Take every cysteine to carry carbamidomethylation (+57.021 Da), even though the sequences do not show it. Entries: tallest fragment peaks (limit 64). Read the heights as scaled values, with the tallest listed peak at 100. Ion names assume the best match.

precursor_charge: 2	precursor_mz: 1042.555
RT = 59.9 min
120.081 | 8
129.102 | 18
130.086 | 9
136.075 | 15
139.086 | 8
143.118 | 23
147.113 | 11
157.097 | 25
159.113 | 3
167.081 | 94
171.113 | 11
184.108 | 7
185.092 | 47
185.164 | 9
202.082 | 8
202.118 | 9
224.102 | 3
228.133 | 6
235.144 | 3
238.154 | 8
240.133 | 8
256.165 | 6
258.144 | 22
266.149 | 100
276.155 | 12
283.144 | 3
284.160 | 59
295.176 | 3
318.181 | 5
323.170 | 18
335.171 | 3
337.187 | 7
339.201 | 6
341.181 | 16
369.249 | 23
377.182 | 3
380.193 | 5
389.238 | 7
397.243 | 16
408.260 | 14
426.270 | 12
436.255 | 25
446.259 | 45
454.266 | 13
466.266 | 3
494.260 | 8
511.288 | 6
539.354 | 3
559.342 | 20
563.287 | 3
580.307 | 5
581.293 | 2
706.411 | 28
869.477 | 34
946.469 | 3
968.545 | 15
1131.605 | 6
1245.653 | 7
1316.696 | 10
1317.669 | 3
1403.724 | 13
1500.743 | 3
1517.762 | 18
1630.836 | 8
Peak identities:
mz,ion
120.081,imm. F
129.102,y1-H2O
130.086,y1-NH3
136.075,imm. Y
143.118,a2
147.113,y1
171.113,b2
258.144,y2-H2O
266.149,internal PSV-H2O
276.155,y2
284.160,internal PSV
318.181,internal FLG
337.187,b4-H2O
377.182,internal NYV
389.238,y3
397.243,internal IPSV
426.270,a5
436.255,b5-H2O
446.259,y4
454.266,b5
511.288,internal PSVIN
559.342,y5
706.411,y6
869.477,y7
968.545,y8
1131.605,y9
1245.653,y10
1316.696,y11
1403.724,y12
1500.743,y13-NH3
1517.762,y13
1630.836,y14
Peptide candidates:
- GIPSVINSANYVYFLGLEK [confident]
Modifications: none
Protein: Geranylgeranyl pyrophosphate synthase (GGPS1, O95749)
Residues: 84-102
Organism: Homo sapiens
Order not fixed by the main ion series: G1-I2, P3-V5

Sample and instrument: Species of origin: Homo sapiens. Peptides were fragmented with HCD.